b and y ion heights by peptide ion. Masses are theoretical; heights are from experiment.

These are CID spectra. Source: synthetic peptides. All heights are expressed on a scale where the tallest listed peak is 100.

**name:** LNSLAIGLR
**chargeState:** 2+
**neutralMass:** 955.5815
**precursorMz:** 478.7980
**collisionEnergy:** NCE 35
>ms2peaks
ion at 175.119, 6 [y1]
ion at 228.134, 45 [b2]
ion at 265.176, 1 [y5++]
ion at 288.203, 9 [y2]
ion at 315.166, 15 [b3]
ion at 345.224, 64 [y3]
ion at 365.235, 3 [y7++]
ion at 422.256, 3 [y8++]
ion at 428.250, 12 [b4]
ion at 458.309, 49 [y4]
ion at 499.287, 14 [b5]
ion at 529.346, 77 [y5]
ion at 612.372, 23 [b6]
ion at 642.430, 23 [y6]
ion at 669.393, 4 [b7]
ion at 729.462, 100 [y7]
ion at 782.477, 5 [b8]
ion at 843.505, 7 [y8]

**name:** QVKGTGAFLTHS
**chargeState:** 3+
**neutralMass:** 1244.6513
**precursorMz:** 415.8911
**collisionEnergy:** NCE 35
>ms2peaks
ion at 178.618, 1 [b3++]
ion at 207.129, 1 [b4++]
ion at 228.134, 3 [b2]
ion at 229.124, 20 [y4++]
ion at 243.109, 7 [y2]
ion at 257.653, 2 [b5++]
ion at 286.164, 7 [b6++]
ion at 302.658, 100 [y5++]
ion at 321.682, 20 [b7++]
ion at 338.177, 7 [y6++]
ion at 344.156, 64 [y3]
ion at 356.229, 2 [b3]
ion at 366.687, 3 [y7++]
ion at 395.216, 50 [b8++]
ion at 417.211, 1 [y8++]
ion at 451.758, 20 [b9++]
ion at 457.241, 90 [y4]
ion at 502.282, 3 [b10++]
ion at 509.769, 12 [y10++]
ion at 514.298, 4 [b5]
ion at 559.304, 5 [y11++]
ion at 570.812, 9 [b11++]
ion at 571.320, 9 [b6]
ion at 604.309, 49 [y5]
ion at 642.357, 25 [b7]
ion at 675.346, 2 [y6]
ion at 732.367, 1 [y7]
ion at 789.425, 9 [b8]
ion at 890.437, 1 [y9]
ion at 902.509, 1 [b9]
ion at 1003.557, 1 [b10]

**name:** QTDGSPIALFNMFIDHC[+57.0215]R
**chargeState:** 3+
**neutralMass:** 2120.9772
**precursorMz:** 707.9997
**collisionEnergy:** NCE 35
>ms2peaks
ion at 230.114, 1 [b2]
ion at 236.608, 2 [y3++]
ion at 294.121, 1 [y4++]
ion at 335.150, 2 [y2]
ion at 345.140, 1 [b3]
ion at 350.663, 1 [y5++]
ion at 402.162, 1 [b4]
ion at 424.198, 2 [y6++]
ion at 472.209, 14 [y3]
ion at 489.718, 1 [y7++]
ion at 546.739, 2 [y8++]
ion at 586.247, 1 [b6]
ion at 587.235, 6 [y4]
ion at 620.273, 7 [y9++]
ion at 676.816, 3 [y10++]
ion at 699.331, 1 [b7]
ion at 700.320, 5 [y5]
ion at 712.334, 1 [y11++]
ion at 768.876, 2 [y12++]
ion at 770.368, 1 [b8]
ion at 817.403, 100 [y13++]
ion at 847.388, 7 [y6]
ion at 860.919, 5 [y14++]
ion at 883.452, 1 [b9]
ion at 889.429, 9 [y15++]
ion at 894.425, 1 [b16++]
ion at 946.943, 22 [y16++]
ion at 978.428, 2 [y7]
ion at 997.467, 2 [y17++]
ion at 1030.520, 1 [b10]
ion at 1092.471, 3 [y8]
ion at 1144.563, 1 [b11]
ion at 1239.540, 1 [y9]
ion at 1275.604, 1 [b12]
ion at 1352.624, 1 [y10]
ion at 1423.661, 1 [y11]
ion at 1535.756, 1 [b14]
ion at 1536.745, 1 [y12]
ion at 1633.798, 1 [y13]
ion at 1650.783, 1 [b15]
ion at 1720.830, 1 [y14]

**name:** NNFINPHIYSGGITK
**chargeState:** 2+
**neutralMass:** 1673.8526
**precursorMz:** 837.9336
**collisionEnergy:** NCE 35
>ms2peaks
ion at 229.093, 1 [b2]
ion at 248.160, 1 [y2]
ion at 361.245, 1 [y3]
ion at 363.195, 1 [y7++]
ion at 376.162, 37 [b3]
ion at 418.266, 1 [y4]
ion at 419.204, 1 [b7++]
ion at 475.287, 3 [y5]
ion at 488.267, 6 [y9++]
ion at 489.246, 8 [b4]
ion at 536.793, 6 [y10++]
ion at 557.277, 1 [b9++]
ion at 562.320, 9 [y6]
ion at 593.814, 4 [y11++]
ion at 600.793, 1 [b10++]
ion at 603.289, 5 [b5]
ion at 650.356, 6 [y12++]
ion at 657.815, 1 [b12++]
ion at 700.341, 2 [b6]
ion at 714.357, 1 [b13++]
ion at 723.891, 21 [y13++]
ion at 725.383, 33 [y7]
ion at 764.881, 2 [b14++]
ion at 780.912, 6 [y14++]
ion at 838.467, 1 [y8]
ion at 950.484, 14 [b8]
ion at 975.526, 13 [y9]
ion at 1072.579, 100 [y10]
ion at 1113.548, 6 [b9]
ion at 1186.621, 55 [y11]
ion at 1200.580, 2 [b10]
ion at 1257.601, 1 [b11]
ion at 1299.706, 18 [y12]
ion at 1314.623, 1 [b12]
ion at 1427.707, 5 [b13]
ion at 1446.774, 3 [y13]
ion at 1528.754, 2 [b14]
ion at 1560.817, 1 [y14]

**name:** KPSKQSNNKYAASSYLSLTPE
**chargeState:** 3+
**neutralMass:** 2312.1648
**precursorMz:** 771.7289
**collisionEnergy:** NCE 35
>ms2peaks
ion at 226.155, 1 [b2]
ion at 245.113, 8 [y2]
ion at 285.174, 1 [b5++]
ion at 313.187, 1 [b3]
ion at 346.161, 2 [y3]
ion at 441.282, 1 [b4]
ion at 442.733, 1 [b8++]
ion at 459.245, 1 [y4]
ion at 506.780, 1 [b9++]
ion at 546.277, 1 [y5]
ion at 569.341, 1 [b5]
ion at 588.312, 1 [b10++]
ion at 623.831, 1 [b11++]
ion at 656.373, 1 [b6]
ion at 659.349, 1 [b12++]
ion at 659.361, 1 [y6]
ion at 702.865, 1 [b13++]
ion at 746.381, 1 [b14++]
ion at 772.386, 1 [y14++]
ion at 822.424, 1 [y7]
ion at 827.913, 1 [b15++]
ion at 829.407, 1 [y15++]
ion at 872.923, 1 [y16++]
ion at 884.455, 4 [b16++]
ion at 884.458, 4 [b8]
ion at 909.456, 1 [y8]
ion at 927.971, 2 [b17++]
ion at 984.513, 12 [b18++]
ion at 996.488, 1 [y9]
ion at 1001.000, 1 [y18++]
ion at 1012.553, 1 [b9]
ion at 1035.037, 100 [b19++]
ion at 1044.516, 1 [y19++]
ion at 1067.526, 1 [y10]
ion at 1083.563, 1 [b20++]
ion at 1093.042, 1 [y20++]
ion at 1138.563, 1 [y11]
ion at 1175.617, 1 [b10]
ion at 1246.654, 1 [b11]
ion at 1301.626, 1 [y12]
ion at 1317.691, 1 [b12]
ion at 1404.723, 1 [b13]

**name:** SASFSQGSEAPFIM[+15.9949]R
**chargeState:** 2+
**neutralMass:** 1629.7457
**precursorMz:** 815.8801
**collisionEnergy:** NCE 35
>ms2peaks
ion at 246.108, 1 [b3]
ion at 322.154, 6 [y2]
ion at 393.177, 1 [b4]
ion at 435.238, 5 [y3]
ion at 480.209, 2 [b5]
ion at 512.250, 1 [y9++]
ion at 576.279, 2 [y10++]
ion at 582.307, 3 [y4]
ion at 608.267, 4 [b6]
ion at 619.795, 3 [y11++]
ion at 665.289, 3 [b7]
ion at 679.360, 100 [y5]
ion at 693.330, 8 [y12++]
ion at 736.846, 13 [y13++]
ion at 750.397, 43 [y6]
ion at 752.321, 4 [b8]
ion at 772.364, 1 [y14++]
ion at 879.439, 13 [y7]
ion at 881.364, 11 [b9]
ion at 952.401, 33 [b10]
ion at 966.471, 12 [y8]
ion at 1023.493, 32 [y9]
ion at 1049.453, 2 [b11]
ion at 1151.551, 11 [y10]
ion at 1196.522, 4 [b12]
ion at 1238.583, 13 [y11]
ion at 1309.606, 10 [b13]
ion at 1385.652, 1 [y12]
ion at 1456.641, 4 [b14]
ion at 1472.684, 1 [y13]

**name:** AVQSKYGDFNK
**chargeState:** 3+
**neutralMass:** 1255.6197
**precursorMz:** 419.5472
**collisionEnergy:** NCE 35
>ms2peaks
ion at 147.113, 1 [y1]
ion at 171.113, 9 [b2]
ion at 257.653, 1 [b5++]
ion at 261.156, 1 [y2]
ion at 262.129, 1 [y4++]
ion at 290.640, 1 [y5++]
ion at 299.171, 2 [b3]
ion at 339.184, 1 [b6++]
ion at 367.695, 1 [b7++]
ion at 372.172, 1 [y6++]
ion at 386.203, 1 [b4]
ion at 408.224, 1 [y3]
ion at 425.209, 1 [b8++]
ion at 436.219, 1 [y7++]
ion at 479.735, 13 [y8++]
ion at 498.743, 1 [b9++]
ion at 514.298, 1 [b5]
ion at 523.251, 1 [y4]
ion at 543.764, 100 [y9++]
ion at 555.764, 1 [b10++]
ion at 580.273, 1 [y5]
ion at 593.299, 1 [y10++]
ion at 677.362, 1 [b6]
ion at 734.383, 1 [b7]
ion at 743.336, 1 [y6]
ion at 849.410, 1 [b8]
ion at 871.431, 1 [y7]
ion at 958.463, 1 [y8]
ion at 996.479, 1 [b9]
ion at 1086.521, 1 [y9]

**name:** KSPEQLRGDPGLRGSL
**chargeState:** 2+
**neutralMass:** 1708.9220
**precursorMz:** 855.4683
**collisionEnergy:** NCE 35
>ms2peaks
ion at 432.257, 1 [y4]
ion at 436.235, 1 [y9++]
ion at 442.230, 1 [b4]
ion at 506.265, 1 [b9++]
ion at 514.286, 1 [y10++]
ion at 545.341, 1 [y5]
ion at 570.288, 1 [b5]
ion at 602.362, 1 [y6]
ion at 634.857, 1 [y12++]
ion at 683.372, 1 [b6]
ion at 699.378, 100 [y13++]
ion at 699.415, 100 [y7]
ion at 717.894, 1 [b13++]
ion at 746.405, 1 [b14++]
ion at 747.905, 1 [y14++]
ion at 789.921, 1 [b15++]
ion at 791.421, 2 [y15++]
ion at 814.442, 1 [y8]
ion at 839.473, 1 [b7]
ion at 871.463, 1 [y9]
ion at 896.495, 1 [b8]
ion at 1011.522, 98 [b9]
ion at 1027.564, 1 [y10]
ion at 1108.575, 1 [b10]
ion at 1140.648, 1 [y11]
ion at 1165.596, 1 [b11]
ion at 1268.707, 1 [y12]
ion at 1278.680, 1 [b12]
ion at 1397.750, 1 [y13]
ion at 1434.781, 1 [b13]
ion at 1494.802, 1 [y14]
ion at 1581.834, 1 [y15]

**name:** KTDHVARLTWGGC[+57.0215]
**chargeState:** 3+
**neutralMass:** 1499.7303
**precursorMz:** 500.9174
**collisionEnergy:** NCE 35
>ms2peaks
ion at 173.092, 1 [b3++]
ion at 179.048, 17 [y1]
ion at 230.150, 1 [b2]
ion at 236.070, 7 [y2]
ion at 241.622, 1 [b4++]
ion at 291.156, 1 [b5++]
ion at 293.091, 6 [y3]
ion at 326.674, 1 [b6++]
ion at 345.177, 1 [b3]
ion at 404.725, 5 [b7++]
ion at 425.205, 1 [y7++]
ion at 461.267, 3 [b8++]
ion at 479.171, 7 [y4]
ion at 482.236, 5 [b4]
ion at 510.258, 1 [y9++]
ion at 511.791, 10 [b9++]
ion at 578.788, 1 [y10++]
ion at 580.218, 1 [y5]
ion at 581.304, 1 [b5]
ion at 604.830, 26 [b10++]
ion at 633.341, 32 [b11++]
ion at 636.301, 1 [y11++]
ion at 652.341, 1 [b6]
ion at 661.852, 100 [b12++]
ion at 686.825, 5 [y12++]
ion at 693.302, 1 [y6]
ion at 808.442, 1 [b7]
ion at 849.404, 1 [y7]
ion at 920.441, 2 [y8]
ion at 921.526, 1 [b8]
ion at 1019.509, 1 [y9]
ion at 1022.574, 1 [b9]

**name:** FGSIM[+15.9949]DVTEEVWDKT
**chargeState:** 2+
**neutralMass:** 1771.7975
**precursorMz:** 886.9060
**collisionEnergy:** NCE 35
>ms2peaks
ion at 248.160, 1 [y2]
ion at 292.129, 3 [b3]
ion at 363.187, 13 [y3]
ion at 405.213, 4 [b4]
ion at 504.238, 2 [y8++]
ion at 549.267, 84 [y4]
ion at 552.249, 7 [b5]
ion at 611.285, 4 [y10++]
ion at 648.335, 35 [y5]
ion at 667.276, 19 [b6]
ion at 741.345, 18 [y12++]
ion at 766.344, 25 [b7]
ion at 777.378, 37 [y6]
ion at 784.861, 9 [y13++]
ion at 813.372, 9 [y14++]
ion at 827.377, 36 [b14++]
ion at 867.392, 9 [b8]
ion at 906.420, 24 [y7]
ion at 996.434, 11 [b9]
ion at 1007.468, 100 [y8]
ion at 1106.536, 28 [y9]
ion at 1125.477, 18 [b10]
ion at 1221.563, 57 [y10]
ion at 1224.545, 62 [b11]
ion at 1368.599, 57 [y11]
ion at 1410.625, 23 [b12]
ion at 1481.683, 4 [y12]
ion at 1525.651, 35 [b13]
ion at 1568.715, 2 [y13]
ion at 1625.736, 1 [y14]
ion at 1653.746, 1 [b14]

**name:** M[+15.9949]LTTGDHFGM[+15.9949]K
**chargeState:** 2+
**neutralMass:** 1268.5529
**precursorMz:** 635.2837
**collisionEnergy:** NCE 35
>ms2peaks
ion at 261.127, 45 [b2]
ion at 294.148, 8 [y2]
ion at 318.152, 3 [y5++]
ion at 351.170, 21 [y3]
ion at 362.174, 22 [b3]
ion at 386.668, 2 [b7++]
ion at 404.176, 2 [y7++]
ion at 454.700, 9 [y8++]
ion at 460.203, 3 [b8++]
ion at 463.222, 14 [b4]
ion at 498.238, 40 [y4]
ion at 505.224, 34 [y9++]
ion at 520.244, 10 [b5]
ion at 562.231, 33 [b10++]
ion at 750.324, 19 [y6]
ion at 772.329, 30 [b7]
ion at 807.345, 62 [y7]
ion at 908.393, 75 [y8]
ion at 919.398, 23 [b8]
ion at 976.419, 6 [b9]
ion at 1009.441, 100 [y9]
ion at 1122.525, 8 [y10]
ion at 1123.455, 20 [b10]

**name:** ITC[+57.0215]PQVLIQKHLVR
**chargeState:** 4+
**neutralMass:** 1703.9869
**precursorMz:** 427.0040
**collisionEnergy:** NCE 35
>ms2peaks
ion at 175.119, 1 [y1]
ion at 175.448, 1 [y4+++]
ion at 194.139, 1 [y3++]
ion at 215.139, 5 [b2]
ion at 218.147, 1 [y5+++]
ion at 260.833, 1 [y6+++]
ion at 262.669, 2 [y4++]
ion at 274.187, 1 [y2]
ion at 298.527, 1 [y7+++]
ion at 326.716, 1 [y5++]
ion at 336.222, 6 [y8+++]
ion at 369.245, 3 [y9+++]
ion at 375.170, 2 [b3]
ion at 387.271, 2 [y3]
ion at 390.746, 2 [y6++]
ion at 411.931, 2 [y10+++]
ion at 440.248, 1 [b11+++]
ion at 444.282, 19 [y11+++]
ion at 447.288, 12 [y7++]
ion at 472.222, 1 [b4]
ion at 497.626, 100 [y12+++]
ion at 503.830, 25 [y8++]
ion at 524.330, 2 [y4]
ion at 531.308, 57 [y13+++]
ion at 553.364, 11 [y9++]
ion at 591.339, 1 [b10++]
ion at 600.281, 5 [b5]
ion at 617.393, 1 [y10++]
ion at 652.425, 1 [y5]
ion at 659.869, 1 [b11++]
ion at 665.919, 30 [y11++]
ion at 699.349, 3 [b6]
ion at 745.935, 1 [y12++]
ion at 780.484, 1 [y6]
ion at 796.459, 1 [y13++]
ion at 812.433, 1 [b7]
ion at 893.568, 1 [y7]
ion at 1006.652, 1 [y8]
ion at 1105.720, 1 [y9]